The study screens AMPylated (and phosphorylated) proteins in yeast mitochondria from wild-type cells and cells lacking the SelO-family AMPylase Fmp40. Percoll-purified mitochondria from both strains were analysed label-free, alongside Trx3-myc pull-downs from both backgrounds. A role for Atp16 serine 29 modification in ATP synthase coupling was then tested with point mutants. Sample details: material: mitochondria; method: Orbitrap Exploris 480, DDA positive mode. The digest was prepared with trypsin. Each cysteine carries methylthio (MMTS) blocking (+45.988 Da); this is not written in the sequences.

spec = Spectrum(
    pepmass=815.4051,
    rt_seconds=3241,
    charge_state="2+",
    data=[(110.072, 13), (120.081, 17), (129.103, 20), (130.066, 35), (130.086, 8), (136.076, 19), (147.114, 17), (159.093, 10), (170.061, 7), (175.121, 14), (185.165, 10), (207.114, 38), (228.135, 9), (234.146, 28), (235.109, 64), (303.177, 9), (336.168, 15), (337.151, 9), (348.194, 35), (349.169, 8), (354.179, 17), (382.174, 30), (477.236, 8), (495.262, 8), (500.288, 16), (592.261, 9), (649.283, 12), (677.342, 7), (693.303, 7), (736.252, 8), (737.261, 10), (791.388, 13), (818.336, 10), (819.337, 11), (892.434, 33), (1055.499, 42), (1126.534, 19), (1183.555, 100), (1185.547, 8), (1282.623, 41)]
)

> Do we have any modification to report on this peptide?
Modifications to report: none.

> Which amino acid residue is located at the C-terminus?
Arginine, symbol R.

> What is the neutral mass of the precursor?
Subtract 1.00728 from the m/z and multiply the result by 2: 1628.796 Da.

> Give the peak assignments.
175.121  y1
303.177  y2
677.342  y5
791.388  y6
892.434  y7
1055.499  y8
1126.534  y9
1183.555  y10
1282.623  y11
235.109  b2
348.194  b3
207.114  a2
228.135  int VGA
120.081  F immonium
136.076  Y immonium
159.093  W immonium

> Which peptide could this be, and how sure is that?
SFIVGAYTNSTWQR (99%)

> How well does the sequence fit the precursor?
The computed m/z is 815.4046; the error is therefore +0.6 ppm.

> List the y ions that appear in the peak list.
y1, y2, y5, y6, y7, y8, y9, y10 and y11.